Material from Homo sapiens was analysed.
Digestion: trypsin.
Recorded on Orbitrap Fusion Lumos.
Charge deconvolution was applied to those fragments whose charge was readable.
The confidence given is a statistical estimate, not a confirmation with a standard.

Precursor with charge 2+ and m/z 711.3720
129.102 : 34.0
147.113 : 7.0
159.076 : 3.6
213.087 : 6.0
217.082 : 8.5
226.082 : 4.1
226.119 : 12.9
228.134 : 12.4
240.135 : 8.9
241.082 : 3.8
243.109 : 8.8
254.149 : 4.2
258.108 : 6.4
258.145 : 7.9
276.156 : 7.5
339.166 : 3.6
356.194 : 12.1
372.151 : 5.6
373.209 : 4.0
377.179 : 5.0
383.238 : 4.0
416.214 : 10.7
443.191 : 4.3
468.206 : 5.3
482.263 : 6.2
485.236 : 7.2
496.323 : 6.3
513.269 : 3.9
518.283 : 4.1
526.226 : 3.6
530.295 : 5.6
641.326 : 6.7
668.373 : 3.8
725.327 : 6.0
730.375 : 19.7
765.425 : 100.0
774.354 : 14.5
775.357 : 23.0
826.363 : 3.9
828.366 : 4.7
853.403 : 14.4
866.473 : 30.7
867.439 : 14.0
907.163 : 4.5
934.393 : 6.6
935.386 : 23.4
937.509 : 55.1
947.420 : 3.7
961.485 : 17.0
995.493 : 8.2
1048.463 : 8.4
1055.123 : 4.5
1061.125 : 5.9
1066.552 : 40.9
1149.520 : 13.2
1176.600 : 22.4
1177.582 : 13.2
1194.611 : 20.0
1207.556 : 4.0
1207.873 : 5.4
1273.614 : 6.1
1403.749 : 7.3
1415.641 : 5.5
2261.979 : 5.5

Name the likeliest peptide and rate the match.
INQEATPGDIVEK[Label:13C(6)15N(2)] - very high

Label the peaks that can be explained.
765.425 [y7], 937.509 [y9], 1066.552 [y10], 866.473 [y8], 1176.600 [y11-H2O], 1194.611 [y11], 1177.582 [y11-NH3], 228.134 [b2], 356.194 [b3], 243.109 [int(NQ)], 485.236 [b4], 258.108 [int(QE)], 496.323 [y4], 482.263 [int(PGDIV)], 372.151 [int(NQE)], 468.206 [b4-NH3], 443.191 [int(NQEA)], 383.238 [y3], 668.373 [y6], 339.166 [b3-NH3]

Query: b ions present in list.
b2, b3 and b4.

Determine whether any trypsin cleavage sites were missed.
It has none.

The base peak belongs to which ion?
m/z 765.425 represents y7, namely the last 7 residues (PGDIVEK), charge 1+.